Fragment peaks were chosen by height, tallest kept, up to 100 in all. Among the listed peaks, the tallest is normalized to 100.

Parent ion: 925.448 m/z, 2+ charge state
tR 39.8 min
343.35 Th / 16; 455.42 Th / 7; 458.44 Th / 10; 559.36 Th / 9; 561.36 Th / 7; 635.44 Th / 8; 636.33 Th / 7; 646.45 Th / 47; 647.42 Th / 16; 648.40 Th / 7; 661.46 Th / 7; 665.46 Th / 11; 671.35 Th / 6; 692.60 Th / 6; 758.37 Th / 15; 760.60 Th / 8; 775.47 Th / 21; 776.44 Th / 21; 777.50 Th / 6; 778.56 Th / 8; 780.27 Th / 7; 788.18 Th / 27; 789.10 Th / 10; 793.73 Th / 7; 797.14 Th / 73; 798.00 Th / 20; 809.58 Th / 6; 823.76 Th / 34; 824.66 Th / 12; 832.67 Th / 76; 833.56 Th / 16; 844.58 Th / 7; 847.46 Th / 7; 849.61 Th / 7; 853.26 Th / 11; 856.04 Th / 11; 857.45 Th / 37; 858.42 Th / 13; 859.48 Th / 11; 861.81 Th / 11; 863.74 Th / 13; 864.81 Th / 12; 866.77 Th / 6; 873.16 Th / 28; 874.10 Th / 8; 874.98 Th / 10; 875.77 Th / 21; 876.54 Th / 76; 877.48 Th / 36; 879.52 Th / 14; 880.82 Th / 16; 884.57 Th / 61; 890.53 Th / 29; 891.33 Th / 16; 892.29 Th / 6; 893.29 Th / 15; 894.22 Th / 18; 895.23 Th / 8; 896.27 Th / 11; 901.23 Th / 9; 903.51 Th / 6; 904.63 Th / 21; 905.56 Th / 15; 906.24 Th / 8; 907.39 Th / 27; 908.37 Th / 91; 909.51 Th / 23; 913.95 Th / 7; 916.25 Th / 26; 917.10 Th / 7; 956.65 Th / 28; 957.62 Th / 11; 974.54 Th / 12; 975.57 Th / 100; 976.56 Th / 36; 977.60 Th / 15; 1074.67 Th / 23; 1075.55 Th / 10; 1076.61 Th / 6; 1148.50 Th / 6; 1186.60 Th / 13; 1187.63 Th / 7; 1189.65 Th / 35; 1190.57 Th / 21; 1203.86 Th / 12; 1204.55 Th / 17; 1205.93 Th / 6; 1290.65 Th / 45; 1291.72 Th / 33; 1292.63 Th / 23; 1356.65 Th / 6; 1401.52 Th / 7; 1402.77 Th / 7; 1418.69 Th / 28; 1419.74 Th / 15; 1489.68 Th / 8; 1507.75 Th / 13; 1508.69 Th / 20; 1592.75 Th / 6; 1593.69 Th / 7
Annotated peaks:
343.35: y3
458.44: y4
559.36: y5
646.45: y6
775.47: y7
876.54: y8
975.57: y9
1074.67: y10
1189.65: y11
1290.65: y12
1418.69: y13
1592.75: y14
797.14: y14(2+)
832.67: y15(2+)
661.46: b6
776.44: b7
974.54: b9
1204.55: b11
1507.75: b14
758.37: b7-H2O
857.45: b8-H2O
1186.60: b11-H2O
1489.68: b14-H2O
847.46: a8
647.42: y6+i
777.50: b7+i
877.48: y8+i
976.56: y9+i
1190.57: y11+i
1419.74: y13+i
1593.69: y14+i
Interpretation: SVAC[Propionamide]QTDVVTESTDPVK
Posterior probability: 90%
PTMs: propionamide on C4 | Calculated monoisotopic mass: 1848.8775 Da | Share of listed intensity explained: 46% | Cleavages seen: 13 of 16 | Source protein: Cortactin-binding protein 2 (Cttnbp2, B9EJA2) | Residues: 303-319 | Protein's organism: Mus musculus | Observed mass: 1848.881 Da

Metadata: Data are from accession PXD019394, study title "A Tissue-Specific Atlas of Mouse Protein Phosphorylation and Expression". Biological source: Mus musculus. Recorded for this sample: run type: fraction series; material: brain; extract: whole proteome, in-gel tryptic digest; fraction: 6. Peptides were generated by digestion with trypsin. Peptides were fragmented with CID and the spectra were recorded on LTQ Orbitrap. Fragment tolerance: 0.5 m/z.